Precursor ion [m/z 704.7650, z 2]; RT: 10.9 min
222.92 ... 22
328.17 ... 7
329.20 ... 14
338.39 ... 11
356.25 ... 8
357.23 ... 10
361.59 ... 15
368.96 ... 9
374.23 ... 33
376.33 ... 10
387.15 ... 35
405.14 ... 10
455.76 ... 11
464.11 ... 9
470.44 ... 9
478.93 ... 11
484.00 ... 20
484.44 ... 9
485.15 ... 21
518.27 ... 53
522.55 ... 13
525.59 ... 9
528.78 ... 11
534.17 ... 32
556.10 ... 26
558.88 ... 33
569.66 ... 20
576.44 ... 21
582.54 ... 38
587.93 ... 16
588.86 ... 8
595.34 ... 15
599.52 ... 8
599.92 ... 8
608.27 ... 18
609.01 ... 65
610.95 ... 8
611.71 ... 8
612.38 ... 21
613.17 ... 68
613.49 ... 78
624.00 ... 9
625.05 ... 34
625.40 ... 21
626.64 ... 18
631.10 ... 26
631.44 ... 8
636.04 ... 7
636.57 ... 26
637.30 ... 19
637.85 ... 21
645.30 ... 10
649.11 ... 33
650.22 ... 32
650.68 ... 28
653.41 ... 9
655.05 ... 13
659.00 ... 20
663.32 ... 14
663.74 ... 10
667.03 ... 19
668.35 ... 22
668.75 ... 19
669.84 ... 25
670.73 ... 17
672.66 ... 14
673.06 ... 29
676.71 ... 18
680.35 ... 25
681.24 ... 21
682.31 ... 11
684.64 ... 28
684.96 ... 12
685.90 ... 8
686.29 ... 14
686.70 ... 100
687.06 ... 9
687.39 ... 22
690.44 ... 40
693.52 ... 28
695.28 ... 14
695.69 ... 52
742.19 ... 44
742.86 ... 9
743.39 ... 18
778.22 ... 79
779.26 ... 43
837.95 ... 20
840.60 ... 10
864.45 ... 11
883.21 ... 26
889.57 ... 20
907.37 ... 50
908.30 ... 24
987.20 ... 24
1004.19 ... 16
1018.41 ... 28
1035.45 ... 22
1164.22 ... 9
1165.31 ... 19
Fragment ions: 356.25: b3-H2O; 374.23: b3; 405.14: y3; 484.00: b4-H2O; 485.15: b4-NH3; 518.27: y8 2+; 534.17: y4; 582.54: y9 2+; 613.17: b5-H2O; 649.11: y5; 695.69: precursor-H2O 2+; 742.19: b6-H2O; 778.22: y6; 779.26: y6 13C; 907.37: y7; 908.30: y7 13C; 987.20: b8-NH3; 1004.19: b8; 1035.45: y8; 1164.22: y9
Proposed peptide: EDEQEEDEEEK - firm, 99%
Modifications: none
Chemical formula: C54H81N13O31
Calculated monoisotopic mass: 1407.5161 Da
Precursor error: -0.5 ppm
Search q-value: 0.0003
From protein: Cyclic nucleotide-gated channel beta-1 (Cngb1, E1AZ71)
Position in protein: 382-392
Protein's organism: Mus musculus
Neutral mass: 1407.515 Da
Residues whose order the peaks leave open: E1-D2, E9-K11

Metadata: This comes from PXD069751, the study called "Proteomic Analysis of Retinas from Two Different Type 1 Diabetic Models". Species of origin: Mus musculus. Sample details: material: retina. The protease here was trypsin. The mass spectrometer used was Orbitrap Eclipse, with CID as the fragmentation method. The fragment scans are low resolution (about ±0.5 m/z).